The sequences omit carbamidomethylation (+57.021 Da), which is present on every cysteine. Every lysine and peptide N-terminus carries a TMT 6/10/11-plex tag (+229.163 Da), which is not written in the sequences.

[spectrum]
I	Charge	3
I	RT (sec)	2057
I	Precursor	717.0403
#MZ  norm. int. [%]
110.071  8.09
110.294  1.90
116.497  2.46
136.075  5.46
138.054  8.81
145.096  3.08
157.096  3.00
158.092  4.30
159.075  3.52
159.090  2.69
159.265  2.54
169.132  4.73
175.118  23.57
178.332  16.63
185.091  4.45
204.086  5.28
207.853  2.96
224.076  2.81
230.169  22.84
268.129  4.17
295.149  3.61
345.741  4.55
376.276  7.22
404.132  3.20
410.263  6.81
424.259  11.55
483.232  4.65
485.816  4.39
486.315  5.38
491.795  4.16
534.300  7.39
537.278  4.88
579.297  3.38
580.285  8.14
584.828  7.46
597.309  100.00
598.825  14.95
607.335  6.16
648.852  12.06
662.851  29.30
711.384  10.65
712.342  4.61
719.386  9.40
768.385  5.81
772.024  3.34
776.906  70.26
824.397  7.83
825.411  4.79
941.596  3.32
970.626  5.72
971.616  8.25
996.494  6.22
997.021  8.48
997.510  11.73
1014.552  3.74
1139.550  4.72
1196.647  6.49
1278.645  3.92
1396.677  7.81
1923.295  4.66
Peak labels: 175.118 [y1 +R]; 597.309 [y5]; 712.342 [y6 +D]; 825.411 [y7 +I]; 1139.550 [y10 +GEQ]; 424.259 [b3^2 +MKE]; 534.300 [b5^2 +YG]; 1196.647 [b6 +E]; 598.825 [b6^2]; 662.851 [b7^2 +Q]; 719.386 [b8^2 +I]; 776.906 [b9^2 +D]; 158.092 [y1-NH3]; 295.149 [y2-NH3]; 483.232 [y4-NH3]; 579.297 [y5-H2O]; 580.285 [y5-NH3]; 768.385 [b9-NH3^2]; 157.096 [int PS-CO]; 185.091 [int PS]; 110.071 [Imm-H]; 136.075 [Imm-Y]; 230.169 [cleaved tag]
Peptide: MKEYGEQIDPSTHR
Estimated probability: 99%
PTMs: only the fixed ones
Formula: C87[13C]8H151N23[15N]2O29S
Calculated mass: 2148.1039 Da
Precursor mass error: -2.3 ppm
Backbone bonds with an ion: 8 of 13
Measured neutral mass: 2148.099 Da
Order not shown by the fragments: M1-E3, P10-H13

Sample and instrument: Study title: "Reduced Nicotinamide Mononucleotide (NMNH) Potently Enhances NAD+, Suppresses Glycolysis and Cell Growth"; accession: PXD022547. Derived from Homo sapiens. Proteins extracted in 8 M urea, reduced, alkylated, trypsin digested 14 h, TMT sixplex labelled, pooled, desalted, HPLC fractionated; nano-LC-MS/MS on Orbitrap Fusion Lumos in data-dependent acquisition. Conditions of this sample: material: cultured cells. Digestion of the proteins employed trypsin. Note that the data were acquired on Orbitrap Fusion Lumos with HCD fragmentation.